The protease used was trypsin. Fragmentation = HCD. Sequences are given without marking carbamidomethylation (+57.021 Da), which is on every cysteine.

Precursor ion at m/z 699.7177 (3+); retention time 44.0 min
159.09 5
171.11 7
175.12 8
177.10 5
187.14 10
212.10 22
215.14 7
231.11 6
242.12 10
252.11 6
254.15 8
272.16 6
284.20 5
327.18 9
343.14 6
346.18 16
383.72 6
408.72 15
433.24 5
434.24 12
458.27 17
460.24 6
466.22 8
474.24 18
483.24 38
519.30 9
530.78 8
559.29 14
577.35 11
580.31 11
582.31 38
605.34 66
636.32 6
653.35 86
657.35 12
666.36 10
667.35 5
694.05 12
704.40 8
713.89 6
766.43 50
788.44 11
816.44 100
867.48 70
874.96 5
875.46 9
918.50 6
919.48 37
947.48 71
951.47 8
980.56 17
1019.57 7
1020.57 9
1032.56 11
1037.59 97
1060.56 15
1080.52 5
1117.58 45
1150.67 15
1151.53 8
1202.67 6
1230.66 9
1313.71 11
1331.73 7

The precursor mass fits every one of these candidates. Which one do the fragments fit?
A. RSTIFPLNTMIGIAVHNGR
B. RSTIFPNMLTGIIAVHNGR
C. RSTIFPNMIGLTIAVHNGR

C (RSTIFPNMIGLTIAVHNGR). Match counts for b and y ions: 13 for A, 22 for B and 27 for C.

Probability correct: 99%
Peak assignments: b7 (816.44), y10 (1037.59), y6 (653.35), b8 (947.48), y8 (867.48), b5 (605.34), y7 (766.43), b10 (1117.58), y5 (582.31), y4 (483.24), a8 (919.48), PN internal (212.10), b8 2+ (474.24), b4 (458.27), y9 (980.56), y3 (346.18), y11 (1150.67), b9 (1060.56), b7 2+ (408.72), b10 2+ (559.29), y8 2+ (434.24), b12-H2O 2+ (657.35), precursor-NH3 3+ (694.05), a9 (1032.56), a7 (788.44), a5 (577.35), b12-H2O (1313.71), y4 2+ (242.12), TI-CO internal (187.14), b12 2+ (666.36), y10-NH3 (1020.57), y6 2+ (327.18), b11 (1230.66), y10 2+ (519.30), y1 (175.12), y4-NH3 (466.22), b9 2+ (530.78), GLT-H2O internal (254.15), y10-H2O (1019.57), IG internal (171.11), TI internal (215.14), b13-H2O 2+ (713.89), a11 (1202.67), y6-NH3 (636.32), y7 2+ (383.72), PNM internal (343.14), GLT internal (272.16), y17-H2O 2+ (918.50), HN internal (252.11), IGL internal (284.20)